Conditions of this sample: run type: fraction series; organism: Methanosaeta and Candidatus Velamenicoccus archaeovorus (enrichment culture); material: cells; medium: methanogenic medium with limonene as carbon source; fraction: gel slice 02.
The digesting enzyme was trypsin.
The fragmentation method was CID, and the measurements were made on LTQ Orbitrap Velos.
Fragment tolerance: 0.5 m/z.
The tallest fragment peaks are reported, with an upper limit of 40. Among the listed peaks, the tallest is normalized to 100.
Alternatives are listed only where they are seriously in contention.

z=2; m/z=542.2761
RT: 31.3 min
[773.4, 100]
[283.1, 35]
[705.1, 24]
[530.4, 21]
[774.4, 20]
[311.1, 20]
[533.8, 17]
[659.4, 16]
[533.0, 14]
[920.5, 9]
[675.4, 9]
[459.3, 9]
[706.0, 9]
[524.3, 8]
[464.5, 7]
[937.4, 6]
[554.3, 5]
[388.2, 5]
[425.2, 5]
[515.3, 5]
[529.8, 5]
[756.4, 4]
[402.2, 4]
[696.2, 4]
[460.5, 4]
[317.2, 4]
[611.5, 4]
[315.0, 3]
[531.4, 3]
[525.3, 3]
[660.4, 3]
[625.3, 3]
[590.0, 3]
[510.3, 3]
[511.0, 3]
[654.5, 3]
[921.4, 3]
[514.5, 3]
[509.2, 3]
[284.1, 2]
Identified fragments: 317.2 y3, 388.2 y4, 459.3 y5, 530.4 y6, 659.4 y7, 773.4 y8, 920.5 y9, 311.1 b2, 425.2 b3, 554.3 b4, 625.3 b5, 696.2 b6, 937.4 b9, 756.4 y8-NH3, 283.1 a2, 531.4 y6 M+1, 660.4 y7 M+1, 774.4 y8 M+1, 921.4 y9 M+1
Putative peptide: YFNEAAAGIK
ID confidence: 0.99
Alternative assignments: none in contention
Modifications: none | Molecular formula: C50H74N12O15 | Calculated mass: 1082.5397 Da | Cleavages seen: 8 of 9 | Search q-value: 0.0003 | Observed mass: 1082.538 Da